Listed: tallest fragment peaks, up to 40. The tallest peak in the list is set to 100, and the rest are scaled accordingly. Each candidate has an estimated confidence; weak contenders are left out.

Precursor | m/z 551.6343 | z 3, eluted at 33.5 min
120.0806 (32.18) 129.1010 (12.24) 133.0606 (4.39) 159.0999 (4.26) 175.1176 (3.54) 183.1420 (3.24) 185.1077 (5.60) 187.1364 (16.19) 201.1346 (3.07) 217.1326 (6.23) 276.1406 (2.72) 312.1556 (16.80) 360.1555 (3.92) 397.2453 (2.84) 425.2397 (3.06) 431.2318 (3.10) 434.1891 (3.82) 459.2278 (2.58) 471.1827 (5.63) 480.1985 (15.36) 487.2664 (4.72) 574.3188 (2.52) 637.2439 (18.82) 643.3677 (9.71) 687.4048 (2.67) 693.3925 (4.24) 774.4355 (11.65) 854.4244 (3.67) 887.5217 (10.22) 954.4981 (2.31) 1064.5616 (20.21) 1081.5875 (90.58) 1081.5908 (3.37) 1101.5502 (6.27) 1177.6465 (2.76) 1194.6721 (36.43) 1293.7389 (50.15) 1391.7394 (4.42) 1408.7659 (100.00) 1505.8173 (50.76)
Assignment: FPDVIPLNNRPNTR
Estimated probability: 0.99
Formula: C73H117N23O21; Calculated monoisotopic mass: 1651.8794 Da; Precursor mass error: +1.0 ppm; Matched intensity: 76%; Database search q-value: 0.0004; Measured neutral mass: 1651.881 Da
Fragment annotation:
F immonium	120.08
y1	175.12
a2	217.13
int(PDV)	312.16
b3	360.16
int(PDVI)	425.24
a4	431.23
b4	459.23
y4	487.27
y5	643.37
y7-NH3	854.42
y9-NH3	1064.56
y9	1081.59
y10-NH3	1177.65
y10	1194.67
y11	1293.74
y12-NH3	1391.74
y12	1408.77
y13	1505.82

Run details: Protease for the digest: trypsin.